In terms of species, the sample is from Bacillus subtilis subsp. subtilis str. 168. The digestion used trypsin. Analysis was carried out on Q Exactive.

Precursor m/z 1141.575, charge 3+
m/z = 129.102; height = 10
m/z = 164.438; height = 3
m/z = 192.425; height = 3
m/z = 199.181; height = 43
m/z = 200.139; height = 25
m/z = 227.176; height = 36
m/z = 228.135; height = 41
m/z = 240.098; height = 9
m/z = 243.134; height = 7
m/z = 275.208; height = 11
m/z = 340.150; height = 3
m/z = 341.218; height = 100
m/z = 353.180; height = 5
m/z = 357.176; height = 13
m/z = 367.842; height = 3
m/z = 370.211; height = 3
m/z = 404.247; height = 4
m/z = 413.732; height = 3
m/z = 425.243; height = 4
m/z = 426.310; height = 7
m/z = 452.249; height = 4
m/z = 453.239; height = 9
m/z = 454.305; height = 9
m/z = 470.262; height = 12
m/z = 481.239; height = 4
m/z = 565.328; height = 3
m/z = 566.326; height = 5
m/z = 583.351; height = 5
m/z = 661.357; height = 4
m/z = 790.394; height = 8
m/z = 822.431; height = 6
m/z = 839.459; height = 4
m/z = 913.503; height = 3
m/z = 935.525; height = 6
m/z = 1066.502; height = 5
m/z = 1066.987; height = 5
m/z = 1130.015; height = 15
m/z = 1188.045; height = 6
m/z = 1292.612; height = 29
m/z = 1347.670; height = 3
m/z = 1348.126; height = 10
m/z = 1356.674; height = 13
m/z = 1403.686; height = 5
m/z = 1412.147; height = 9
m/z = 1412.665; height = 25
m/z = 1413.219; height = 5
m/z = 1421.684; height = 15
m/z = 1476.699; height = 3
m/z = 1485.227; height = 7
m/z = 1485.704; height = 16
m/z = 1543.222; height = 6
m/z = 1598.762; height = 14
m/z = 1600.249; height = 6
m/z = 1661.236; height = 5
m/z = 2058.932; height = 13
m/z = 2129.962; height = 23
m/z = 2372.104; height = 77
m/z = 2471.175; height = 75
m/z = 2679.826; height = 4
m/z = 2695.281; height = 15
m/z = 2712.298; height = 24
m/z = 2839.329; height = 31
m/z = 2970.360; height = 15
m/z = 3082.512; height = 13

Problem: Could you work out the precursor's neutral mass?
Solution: First m/z − 1.00728, then × 3: 3421.703 Da.

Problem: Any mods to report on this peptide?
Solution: No, nothing to report.

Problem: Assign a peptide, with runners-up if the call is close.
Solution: ILNLEQQLVLEAFQSEYNQTRDEQEEKK
Conf.: almost certain, 99%
Also possible: -

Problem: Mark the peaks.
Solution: b3 341.218, y19 2372.104, y20 2471.175, a2 199.181, internal LN 228.135, b2 227.176, y21 2+ 1292.612, internal LN-CO 200.139, y22 2712.298, y17 2129.962, y22-NH3 2695.281, y18 2+ 1130.015, y26 2+ 1598.762, y22 2+ 1356.674, y16 2058.932, internal NLE 357.176, y25 3082.512, internal LNLE 470.262, y2 275.208, y22-NH3 2+ 1348.126, y1-H2O 129.102, b4 454.305, y6 790.394, internal LE 243.134, y24 2+ 1485.227, a4 426.310, b7-NH3 822.431, b8-NH3 935.525, b5-NH3 566.326, b5 583.351, b7 839.459, y3 404.247, y5 661.357, y24-NH3 2+ 1476.699, y22-H2O 2+ 1347.670, internal QQL 370.211, b5-H2O 565.328

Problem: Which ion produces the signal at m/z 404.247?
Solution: m/z: 404.247 | Ion: y3 | Description: the last 3 residues (EKK), charge 1+

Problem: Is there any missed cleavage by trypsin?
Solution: Uncut after R21 and K27; total 2.